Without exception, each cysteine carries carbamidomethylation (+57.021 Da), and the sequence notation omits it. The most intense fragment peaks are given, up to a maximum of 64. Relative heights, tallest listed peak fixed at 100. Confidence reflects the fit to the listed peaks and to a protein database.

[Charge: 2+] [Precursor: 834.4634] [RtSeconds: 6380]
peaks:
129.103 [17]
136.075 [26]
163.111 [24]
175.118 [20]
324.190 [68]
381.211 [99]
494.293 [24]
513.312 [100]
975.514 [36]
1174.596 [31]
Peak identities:
175.118,y1
513.312,y4
975.514,y8
324.190,b3
381.211,b4
494.293,b5
136.075,Y immonium
What it could be:
#1 [-17.0265]-QVLGLAQGYLEPLQR (high)
Mods: cyclisation to pyroglutamate on the N-terminus | Formula: C76H122N20O22 | Monoisotopic mass: 1666.9043 Da | Precursor error: +4.8 ppm | Matched intensity: 84% | Backbone bonds with an ion: 6 of 14 | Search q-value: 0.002 | Stretches of unproven order: Q1-L3, A6-Q7, G8-E11, P12-Q14

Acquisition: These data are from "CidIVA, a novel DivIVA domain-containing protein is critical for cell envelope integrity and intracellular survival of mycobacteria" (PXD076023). FLAG immunoprecipitation from cell lysates; reduction with TCEP, alkylation with iodoacetamide, trypsin digestion 16 h at 37 °C, C18 cleanup; LC-MS/MS on Orbitrap, Proteome Discoverer results. Sample details: organism: Mycobacterium smegmatis; material: cell lysate immunoprecipitate; treatment: anti-FLAG pull-down; time: 12 h growth. The proteins were cleaved with trypsin. Peptides were fragmented with HCD and the spectra were recorded on orbitrap.